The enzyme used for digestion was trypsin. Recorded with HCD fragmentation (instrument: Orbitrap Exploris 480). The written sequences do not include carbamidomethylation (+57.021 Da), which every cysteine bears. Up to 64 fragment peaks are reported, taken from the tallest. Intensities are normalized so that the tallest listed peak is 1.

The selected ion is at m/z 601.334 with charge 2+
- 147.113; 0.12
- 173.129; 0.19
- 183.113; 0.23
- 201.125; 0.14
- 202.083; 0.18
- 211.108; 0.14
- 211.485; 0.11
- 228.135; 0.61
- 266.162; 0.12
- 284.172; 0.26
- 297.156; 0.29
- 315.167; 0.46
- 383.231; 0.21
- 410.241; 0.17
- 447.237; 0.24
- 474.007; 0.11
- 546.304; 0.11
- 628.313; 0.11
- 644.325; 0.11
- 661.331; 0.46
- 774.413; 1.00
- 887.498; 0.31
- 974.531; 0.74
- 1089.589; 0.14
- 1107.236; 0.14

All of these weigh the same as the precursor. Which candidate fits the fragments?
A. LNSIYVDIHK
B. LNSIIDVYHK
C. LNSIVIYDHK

Answer: B
Series b and y, matched ions: 7 for A, 10 for B and 7 for C.

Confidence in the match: 99%
Interpreted peaks:
- y1, 147.11
- y2, 284.17
- y3, 447.24
- y4, 546.30
- y5, 661.33
- y6, 774.41
- y7, 887.50
- y8, 974.53
- b2, 228.14
- b3, 315.17
- y2-18, 266.16
- b2-17, 211.11
- b3-18, 297.16
- b4-18, 410.24
- internal SI-28, 173.13
- internal SI-18, 183.11
- internal SI, 201.13
- internal NS, 202.08